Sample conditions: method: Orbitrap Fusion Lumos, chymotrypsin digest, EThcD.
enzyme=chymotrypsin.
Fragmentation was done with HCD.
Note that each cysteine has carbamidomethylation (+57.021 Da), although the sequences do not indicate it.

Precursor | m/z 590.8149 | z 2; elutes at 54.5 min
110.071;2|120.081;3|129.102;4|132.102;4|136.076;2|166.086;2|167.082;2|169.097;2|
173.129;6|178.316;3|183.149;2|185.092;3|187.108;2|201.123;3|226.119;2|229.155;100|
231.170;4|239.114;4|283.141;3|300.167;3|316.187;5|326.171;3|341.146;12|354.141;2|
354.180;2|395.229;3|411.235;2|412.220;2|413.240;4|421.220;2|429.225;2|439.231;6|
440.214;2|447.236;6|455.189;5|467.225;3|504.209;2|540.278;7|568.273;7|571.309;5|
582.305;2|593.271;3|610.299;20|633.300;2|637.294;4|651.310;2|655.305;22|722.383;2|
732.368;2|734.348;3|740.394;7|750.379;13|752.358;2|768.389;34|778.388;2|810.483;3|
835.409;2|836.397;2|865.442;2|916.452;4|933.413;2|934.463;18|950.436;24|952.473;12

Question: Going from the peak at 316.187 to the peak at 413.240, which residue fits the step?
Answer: The observed gap, 97.053, agrees with the residue mass of proline (P), 97.053.

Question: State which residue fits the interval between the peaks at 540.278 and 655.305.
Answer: Measured gap 115.027 versus residue mass 115.027: a match to aspartate (D).

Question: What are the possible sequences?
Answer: TVTHTDLPSPL, probability 0.99

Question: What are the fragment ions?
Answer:
  132.102 y1
  229.155 y2
  316.187 y3
  413.240 y4
  201.123 b2
  439.231 b4
  540.278 b5
  655.305 b6
  768.389 b7
  865.442 b8
  952.473 b9
  395.229 y4-H2O
  421.220 b4-H2O
  637.294 b6-H2O
  750.379 b7-H2O
  934.463 b9-H2O
  173.129 a2
  411.235 a4
  740.394 a7
  582.305 prec-NH3(2+)
  167.082 int. PS-H2O
  185.092 int. PS
  239.114 int. TH
  326.171 int. DLP
  354.141 int. HTD
  455.189 int. THTD
  467.225 int. HTDL
  110.071 imm. H

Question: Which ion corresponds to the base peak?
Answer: Identity of m/z 229.155: y2 - the last 2 residues (PL), charge 1+.

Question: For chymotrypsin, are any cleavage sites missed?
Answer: Missed sites: 0.

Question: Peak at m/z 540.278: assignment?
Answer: Ion b5 is the peak at m/z 540.278: the first 5 residues (TVTHT), charge 1+.